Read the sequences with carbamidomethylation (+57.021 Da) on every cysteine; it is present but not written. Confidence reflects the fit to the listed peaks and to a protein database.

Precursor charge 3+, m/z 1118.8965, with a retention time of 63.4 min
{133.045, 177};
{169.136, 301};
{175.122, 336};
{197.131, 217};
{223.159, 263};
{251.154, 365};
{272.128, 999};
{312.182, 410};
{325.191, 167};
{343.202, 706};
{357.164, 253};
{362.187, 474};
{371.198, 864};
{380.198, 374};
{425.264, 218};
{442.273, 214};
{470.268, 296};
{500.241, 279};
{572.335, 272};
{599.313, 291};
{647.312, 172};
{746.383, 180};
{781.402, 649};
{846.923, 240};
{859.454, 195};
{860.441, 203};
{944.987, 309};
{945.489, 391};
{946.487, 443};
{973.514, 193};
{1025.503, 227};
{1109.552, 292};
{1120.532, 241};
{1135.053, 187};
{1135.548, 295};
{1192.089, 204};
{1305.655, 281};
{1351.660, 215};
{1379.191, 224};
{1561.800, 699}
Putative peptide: VGDVVEFGGLLGYCPVMPINQYSSAEFIHR (prob. 99%)
Calculated monoisotopic mass: 3353.6213 Da | Precursor mass error: +13.8 ppm | Bond coverage: 18 of 29 | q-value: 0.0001 | Protein match: UPF0210 protein BTBSAS_10170 (BTBSAS_10170, A0A1D2KX52) | Residues whose order the peaks leave open: V1-D3, G8-L10, G12-C14, P15-V16, P18-I19, N20-Q21, S24-E26
Fragment assignments: 175.122 = y(1); 312.182 = y(2); 425.264 = y(3); 572.335 = y(4); 859.454 = y(7); 946.487 = y(8); 1109.552 = y(9); 1351.660 = y(11); 1561.800 = y(13); 781.402 = y(13)²⁺; 846.923 = y(14)²⁺; 944.987 = y(16)²⁺; 1135.053 = y(19)²⁺; 272.128 = b(3); 371.198 = b(4); 470.268 = b(5); 599.313 = b(6); 746.383 = b(7); 973.514 = b(10); 343.202 = a(4); 442.273 = a(5); 169.136 = int. PV-CO; 197.131 = int. PV; 223.159 = int. IH-CO; 251.154 = int. IH; 325.191 = int. PIN; 357.164 = int. CPV; 133.045 = imm(C(cam)); 945.489 = y(16)²⁺+i; 1135.548 = y(19)²⁺+i

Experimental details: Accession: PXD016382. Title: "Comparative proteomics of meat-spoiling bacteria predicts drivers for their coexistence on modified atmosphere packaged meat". The sample: material: bacterial cells; medium: meat simulation medium; time: exponential growth phase. Digestion of the proteins employed trypsin. Mass spectrometer: Q Exactive HF-X. Fragmentation method: HCD.